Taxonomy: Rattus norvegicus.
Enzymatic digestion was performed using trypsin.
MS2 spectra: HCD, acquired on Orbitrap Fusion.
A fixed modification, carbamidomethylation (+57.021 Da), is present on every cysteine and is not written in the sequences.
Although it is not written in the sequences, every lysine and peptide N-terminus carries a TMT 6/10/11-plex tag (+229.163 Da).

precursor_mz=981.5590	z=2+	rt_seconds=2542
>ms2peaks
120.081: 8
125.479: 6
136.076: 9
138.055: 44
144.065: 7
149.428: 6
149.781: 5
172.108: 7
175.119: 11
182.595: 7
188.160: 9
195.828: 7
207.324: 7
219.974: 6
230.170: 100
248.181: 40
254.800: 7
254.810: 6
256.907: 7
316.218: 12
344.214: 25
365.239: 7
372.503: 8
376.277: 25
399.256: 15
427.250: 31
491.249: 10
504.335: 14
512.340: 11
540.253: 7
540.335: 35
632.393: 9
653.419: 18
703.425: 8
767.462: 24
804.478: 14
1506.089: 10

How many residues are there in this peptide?
Residues: 13.

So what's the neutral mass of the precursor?
1961.103 Da, found by subtracting 1.00728 from the m/z and multiplying the difference by 2.

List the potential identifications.
NM[Oxidation]LINIVDTAQQK (almost certain, 99%)

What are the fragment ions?
376.277 -> y1+ | 504.335 -> y2+ | 632.393 -> y3+ | 703.425 -> y4+ | 804.478 -> y5+ | 344.214 -> b1+ | 491.249 -> b2+ | 427.250 -> b2-CH4SO+ | 540.335 -> b3-CH4SO+ | 653.419 -> b4-CH4SO+ | 767.462 -> b5-CH4SO+ | 316.218 -> a1+ | 230.170 -> intact tag

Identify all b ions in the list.
b1 and b2.

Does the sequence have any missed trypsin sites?
No, none.

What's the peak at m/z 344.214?
m/z 344.214 is b1+: the first residue (N), charge 1+.

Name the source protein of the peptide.
SH3 and multiple ankyrin repeat domains protein 2 (Shank2, Q9QX74), residues 922 to 934 (other genes whose proteins hold it: 1).